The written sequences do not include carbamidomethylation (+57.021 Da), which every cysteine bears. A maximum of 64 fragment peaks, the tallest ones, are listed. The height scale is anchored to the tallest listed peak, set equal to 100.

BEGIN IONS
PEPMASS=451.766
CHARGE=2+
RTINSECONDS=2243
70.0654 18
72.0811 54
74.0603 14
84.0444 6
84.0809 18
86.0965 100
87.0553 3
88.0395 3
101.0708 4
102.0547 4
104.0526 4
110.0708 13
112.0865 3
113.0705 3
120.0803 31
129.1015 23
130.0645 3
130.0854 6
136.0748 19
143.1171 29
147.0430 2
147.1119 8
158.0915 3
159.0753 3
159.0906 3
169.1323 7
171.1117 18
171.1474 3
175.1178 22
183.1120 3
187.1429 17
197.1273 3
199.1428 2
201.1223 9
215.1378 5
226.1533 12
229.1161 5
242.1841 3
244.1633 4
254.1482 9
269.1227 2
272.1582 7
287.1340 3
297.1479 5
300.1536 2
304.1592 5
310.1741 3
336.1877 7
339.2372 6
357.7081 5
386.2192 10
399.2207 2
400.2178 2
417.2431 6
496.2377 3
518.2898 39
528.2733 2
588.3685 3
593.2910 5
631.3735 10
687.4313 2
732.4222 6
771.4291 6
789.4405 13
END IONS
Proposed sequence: LGTITLER (0.99)
PTMs: none | Chemical formula: C39H71N11O13 | Calculated mass: 901.5233 Da | Matched intensity: 54% | Bond coverage: 7 of 7 | From protein: ATP-dependent zinc metalloprotease FtsH (ftsH, A0A0K2GHB2) | Protein positions: 517-524 | Species: Nitrospira moscoviensis | Observed mass: 901.517 Da | Order not fixed by the main ion series: none
Explained peaks: immonium T 74.0603, immonium E-H2O 84.0444, immonium L/I 86.0965, immonium E 102.0547, immonium R-NH3 112.0865, a2 143.1171, y1-NH3 158.0915, internal-GT 159.0753, b2 171.1117, y1 175.1178, internal-TI-CO 187.1429, internal-TI-H2O 197.1273, internal-TI 215.1378, a3 244.1633, b3-H2O 254.1482, b3 272.1582, y2-NH3 287.1340, y2 304.1592, y6-H2O²⁺ 357.7081, y7-H2O²⁺ 386.2192, y3-NH3 400.2178, y3 417.2431, y4 518.2898, y5 631.3735, y6 732.4222, y7-H2O 771.4291, y7 789.4405

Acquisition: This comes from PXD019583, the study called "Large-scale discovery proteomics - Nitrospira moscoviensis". Biological source: Nitrospira moscoviensis. Experimental condition: run type: fraction series; strain: M-1; genome: NZ_CP011801.1; material: cells; medium: NOB mineral salts medium with nitrite; setting: membrane bioreactor, steady state; extract: soluble protein fraction, high pH reversed-phase fractionated; fraction: high pH fraction 4. Protein cleavage by trypsin. Recorded on Q Exactive.